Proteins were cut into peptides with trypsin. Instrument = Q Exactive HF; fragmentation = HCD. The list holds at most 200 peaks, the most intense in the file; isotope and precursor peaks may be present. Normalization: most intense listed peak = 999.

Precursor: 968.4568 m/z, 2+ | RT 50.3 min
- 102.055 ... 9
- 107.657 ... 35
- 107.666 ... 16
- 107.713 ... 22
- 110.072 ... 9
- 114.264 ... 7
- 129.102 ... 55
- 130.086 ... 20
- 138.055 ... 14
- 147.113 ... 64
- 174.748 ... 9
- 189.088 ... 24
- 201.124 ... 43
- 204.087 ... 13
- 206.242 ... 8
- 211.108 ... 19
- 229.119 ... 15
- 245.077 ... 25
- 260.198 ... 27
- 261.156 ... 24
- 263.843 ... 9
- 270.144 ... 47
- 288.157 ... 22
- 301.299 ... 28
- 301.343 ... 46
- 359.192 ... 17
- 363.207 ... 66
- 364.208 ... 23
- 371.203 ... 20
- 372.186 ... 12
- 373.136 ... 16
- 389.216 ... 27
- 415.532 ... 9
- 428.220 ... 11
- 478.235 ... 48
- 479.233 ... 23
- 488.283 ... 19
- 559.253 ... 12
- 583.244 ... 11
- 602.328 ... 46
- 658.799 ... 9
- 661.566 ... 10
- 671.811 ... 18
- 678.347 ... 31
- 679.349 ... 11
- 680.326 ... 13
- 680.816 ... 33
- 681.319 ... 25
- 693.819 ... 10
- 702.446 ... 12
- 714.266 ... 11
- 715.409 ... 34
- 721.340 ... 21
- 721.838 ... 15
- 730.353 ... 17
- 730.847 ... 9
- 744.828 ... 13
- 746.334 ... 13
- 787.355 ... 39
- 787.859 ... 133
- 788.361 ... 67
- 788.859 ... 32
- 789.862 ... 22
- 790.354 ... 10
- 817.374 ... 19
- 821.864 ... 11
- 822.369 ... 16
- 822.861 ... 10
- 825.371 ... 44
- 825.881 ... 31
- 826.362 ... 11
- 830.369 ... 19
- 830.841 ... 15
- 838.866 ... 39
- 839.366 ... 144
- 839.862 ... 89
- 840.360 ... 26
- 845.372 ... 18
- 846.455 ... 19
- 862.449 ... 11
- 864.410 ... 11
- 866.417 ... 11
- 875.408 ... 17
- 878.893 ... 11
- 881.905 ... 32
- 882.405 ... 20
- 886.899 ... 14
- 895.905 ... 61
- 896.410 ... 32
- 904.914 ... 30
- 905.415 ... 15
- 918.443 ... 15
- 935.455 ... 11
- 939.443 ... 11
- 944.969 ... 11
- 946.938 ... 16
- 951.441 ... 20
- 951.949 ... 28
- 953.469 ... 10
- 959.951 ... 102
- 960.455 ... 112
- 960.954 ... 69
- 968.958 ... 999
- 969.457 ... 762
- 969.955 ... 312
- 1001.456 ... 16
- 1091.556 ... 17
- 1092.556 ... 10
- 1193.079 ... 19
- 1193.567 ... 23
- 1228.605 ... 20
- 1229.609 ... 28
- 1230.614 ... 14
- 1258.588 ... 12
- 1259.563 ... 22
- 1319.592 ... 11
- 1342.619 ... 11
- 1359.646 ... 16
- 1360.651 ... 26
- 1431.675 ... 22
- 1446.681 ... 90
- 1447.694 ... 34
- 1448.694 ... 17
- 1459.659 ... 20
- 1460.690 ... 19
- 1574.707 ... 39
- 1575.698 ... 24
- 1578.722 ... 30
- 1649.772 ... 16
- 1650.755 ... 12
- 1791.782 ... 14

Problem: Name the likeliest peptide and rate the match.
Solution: {"STVASMMHRQETVDCLK": "99%"}

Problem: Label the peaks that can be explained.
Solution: {"102.055": "imm(E)", "110.072": "imm(H)", "129.102": "y1-H2O", "130.086": "y1-NH3", "147.113": "y1", "189.088": "b2", "260.198": "y2", "270.144": "b3-H2O", "288.157": "b3", "359.192": "b4", "363.207": "y3", "364.208": "y3 iso1", "428.220": "b5-H2O", "478.235": "y4", "559.253": "b6-H2O", "671.811": "y11-NH3++", "678.347": "y6", "679.349": "y6 iso1", "680.326": "y11++", "721.340": "b13-NH3++", "721.838": "b13-NH3++ iso1", "787.355": "b14++", "790.354": "y7-NH3", "817.374": "a8", "838.866": "b15++", "845.372": "b8", "886.899": "b16-NH3++", "918.443": "y8-NH3", "935.455": "y8", "959.951": "precursor-NH3++", "960.455": "precursor-NH3++ iso1", "960.954": "precursor-NH3++ iso2", "1001.456": "b9", "1091.556": "y9", "1092.556": "y9 iso1", "1228.605": "y10", "1229.609": "y10 iso1", "1230.614": "y10 iso2", "1258.588": "b11", "1342.619": "y11-NH3", "1359.646": "y11", "1360.651": "y11 iso1"}

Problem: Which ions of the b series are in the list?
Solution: b2, b3, b4, b8, b9, b11, b14 and b15.

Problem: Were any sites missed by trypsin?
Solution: 1 found, after R9.

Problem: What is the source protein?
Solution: Calcium/calmodulin-dependent protein kinase type II subunit delta (Camk2d, Q6PHZ2), residues 276 to 292.